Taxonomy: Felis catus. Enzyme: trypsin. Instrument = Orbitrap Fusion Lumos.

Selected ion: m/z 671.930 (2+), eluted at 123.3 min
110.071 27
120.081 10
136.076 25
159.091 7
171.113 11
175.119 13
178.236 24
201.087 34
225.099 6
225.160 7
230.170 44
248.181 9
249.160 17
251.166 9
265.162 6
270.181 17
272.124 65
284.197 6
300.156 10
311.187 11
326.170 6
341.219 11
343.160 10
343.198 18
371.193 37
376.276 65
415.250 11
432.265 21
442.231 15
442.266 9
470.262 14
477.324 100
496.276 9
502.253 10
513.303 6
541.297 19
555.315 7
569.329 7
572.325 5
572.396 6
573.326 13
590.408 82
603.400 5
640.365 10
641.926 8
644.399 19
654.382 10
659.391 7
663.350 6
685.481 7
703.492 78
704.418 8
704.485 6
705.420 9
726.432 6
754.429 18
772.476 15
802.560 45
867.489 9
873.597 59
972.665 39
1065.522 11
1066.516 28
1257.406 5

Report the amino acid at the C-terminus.
Lysine, i.e. K.

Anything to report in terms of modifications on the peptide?
Yes. Mods: a TMT 6/10/11-plex tag on K11.

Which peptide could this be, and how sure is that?
AEAVVAVLLTK[TMT6plex] - 99%

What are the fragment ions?
y1 at 376.276 | y2 at 477.324 | y3 at 590.408 | y4 at 703.492 | y5 at 802.560 | y6 at 873.597 | y7 at 972.665 | b2 at 201.087 | b3 at 272.124 | b4 at 371.193 | b5 at 470.262 | b6 at 541.297 | b7 at 640.365 | y3-H2O at 572.396 | y4-H2O at 685.481 | a4 at 343.198 | a5 at 442.266 | a6 at 513.303 | int(AV) at 171.113 | int(AVV) at 270.181 | int(AVL) at 284.197 | int(EAV) at 300.156 | int(AVVA) at 341.219 | cleaved tag at 230.170